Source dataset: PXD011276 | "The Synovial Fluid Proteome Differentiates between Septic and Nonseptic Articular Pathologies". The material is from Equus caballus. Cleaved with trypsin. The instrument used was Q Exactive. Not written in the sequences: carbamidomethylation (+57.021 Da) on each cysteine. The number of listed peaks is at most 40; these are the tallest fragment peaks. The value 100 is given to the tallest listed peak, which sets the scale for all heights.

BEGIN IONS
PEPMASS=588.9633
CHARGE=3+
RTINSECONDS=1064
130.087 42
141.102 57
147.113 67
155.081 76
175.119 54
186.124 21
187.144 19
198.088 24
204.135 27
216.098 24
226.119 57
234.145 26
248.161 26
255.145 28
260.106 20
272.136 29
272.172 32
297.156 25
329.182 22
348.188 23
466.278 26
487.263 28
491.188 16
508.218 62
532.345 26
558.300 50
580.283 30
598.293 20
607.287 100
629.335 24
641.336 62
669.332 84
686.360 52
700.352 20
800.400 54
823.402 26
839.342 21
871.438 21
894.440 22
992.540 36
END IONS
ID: RDPGATAPGAANGAASQPR
Posterior probability: 99%
Modifications: none; Calculated monoisotopic mass: 1763.8663 Da; Mass error: +1.0 ppm; Protein match: Lysyl oxidase homolog (LOX, A0A3Q2H482); Residues: 70-88; Taxon: Equus caballus; Neutral mass: 1763.868 Da
Marked peaks: 175.119 y1+, 272.172 y2+, 487.263 y4+, 558.300 y5+, 629.335 y6+, 686.360 y7+, 800.400 y8+, 871.438 y9+, 272.136 b2+, 598.293 b6+, 669.332 b7+, 823.402 b9+, 894.440 b10+, 255.145 y2-NH3+, 580.283 b6-H2O+, 641.336 a7+, 226.119 int PGA, 297.156 int APGA